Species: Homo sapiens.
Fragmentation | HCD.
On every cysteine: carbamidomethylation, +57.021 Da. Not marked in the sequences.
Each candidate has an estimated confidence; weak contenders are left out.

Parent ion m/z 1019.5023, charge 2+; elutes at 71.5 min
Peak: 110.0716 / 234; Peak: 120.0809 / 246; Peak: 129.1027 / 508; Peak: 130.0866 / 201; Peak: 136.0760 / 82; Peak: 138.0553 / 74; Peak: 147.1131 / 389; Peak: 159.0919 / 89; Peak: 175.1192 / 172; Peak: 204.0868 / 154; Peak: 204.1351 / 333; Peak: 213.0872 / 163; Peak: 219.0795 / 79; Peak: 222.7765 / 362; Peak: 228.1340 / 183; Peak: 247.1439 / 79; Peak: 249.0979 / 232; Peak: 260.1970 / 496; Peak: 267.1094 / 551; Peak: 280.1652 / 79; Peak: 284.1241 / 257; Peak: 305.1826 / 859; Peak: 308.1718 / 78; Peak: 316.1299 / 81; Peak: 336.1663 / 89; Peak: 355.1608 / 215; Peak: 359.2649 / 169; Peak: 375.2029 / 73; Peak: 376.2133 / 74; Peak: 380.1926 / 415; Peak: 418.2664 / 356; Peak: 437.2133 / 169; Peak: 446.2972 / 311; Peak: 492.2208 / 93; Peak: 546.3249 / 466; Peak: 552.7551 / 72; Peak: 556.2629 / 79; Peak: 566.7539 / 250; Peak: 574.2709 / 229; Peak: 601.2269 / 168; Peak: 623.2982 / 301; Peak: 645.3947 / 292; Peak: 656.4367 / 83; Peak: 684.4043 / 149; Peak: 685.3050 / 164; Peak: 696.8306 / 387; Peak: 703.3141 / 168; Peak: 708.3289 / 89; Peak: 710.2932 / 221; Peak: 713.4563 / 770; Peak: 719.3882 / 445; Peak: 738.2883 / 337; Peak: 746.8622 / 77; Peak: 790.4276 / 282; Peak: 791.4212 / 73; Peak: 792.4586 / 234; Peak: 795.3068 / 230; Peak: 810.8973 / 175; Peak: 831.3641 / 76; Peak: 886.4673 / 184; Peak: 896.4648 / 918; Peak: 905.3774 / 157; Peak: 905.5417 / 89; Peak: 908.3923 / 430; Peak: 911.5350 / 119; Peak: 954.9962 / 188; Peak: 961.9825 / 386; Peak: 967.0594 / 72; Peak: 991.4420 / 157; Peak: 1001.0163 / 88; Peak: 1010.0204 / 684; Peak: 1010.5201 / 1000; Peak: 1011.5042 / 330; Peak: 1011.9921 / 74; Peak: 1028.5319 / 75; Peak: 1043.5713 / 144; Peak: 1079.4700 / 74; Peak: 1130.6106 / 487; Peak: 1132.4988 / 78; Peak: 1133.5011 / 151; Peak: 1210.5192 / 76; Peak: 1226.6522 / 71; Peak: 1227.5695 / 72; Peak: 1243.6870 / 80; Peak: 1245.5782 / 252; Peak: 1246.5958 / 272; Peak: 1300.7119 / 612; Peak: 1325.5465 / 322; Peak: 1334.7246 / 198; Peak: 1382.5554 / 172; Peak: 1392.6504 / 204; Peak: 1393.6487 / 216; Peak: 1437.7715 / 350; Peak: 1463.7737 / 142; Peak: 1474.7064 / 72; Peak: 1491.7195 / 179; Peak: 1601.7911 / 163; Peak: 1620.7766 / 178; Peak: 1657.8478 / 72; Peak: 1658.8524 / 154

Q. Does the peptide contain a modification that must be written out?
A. No, nothing to report.

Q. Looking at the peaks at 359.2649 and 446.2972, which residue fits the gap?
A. The residue matching the gap of 87.0323 is serine (S), residue mass 87.0320.

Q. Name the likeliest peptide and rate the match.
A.
  DMPDAAHGISSQDGPLSVLK: confident

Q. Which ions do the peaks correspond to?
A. 110.0716 Imm-H | 129.1027 y1-H2O | 130.0866 y1-NH3 | 147.1131 y1 | 219.0795 a2 | 260.1970 y2 | 284.1241 PDA internal | 308.1718 HGI internal | 316.1299 a3 | 355.1608 PDAA internal | 359.2649 y3 | 446.2972 y4 | 492.2208 PDAAH internal | 601.2269 b6 | 656.4367 y6 | 710.2932 a7 | 713.4563 y7 | 719.3882 y14++ | 738.2883 b7 | 790.4276 y16++ | 795.3068 b8 | 831.3641 b17-H2O++ | 896.4648 y18++ | 908.3923 b9 | 961.9825 y19++ | 1043.5713 y10 | 1130.6106 y11 | 1210.5192 b12 | 1226.6522 y12-NH3 | 1243.6870 y12 | 1300.7119 y13 | 1325.5465 b13 | 1382.5554 b14 | 1437.7715 y14

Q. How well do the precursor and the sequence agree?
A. A theoretical m/z of 1019.4991 puts the error at +3.1 ppm.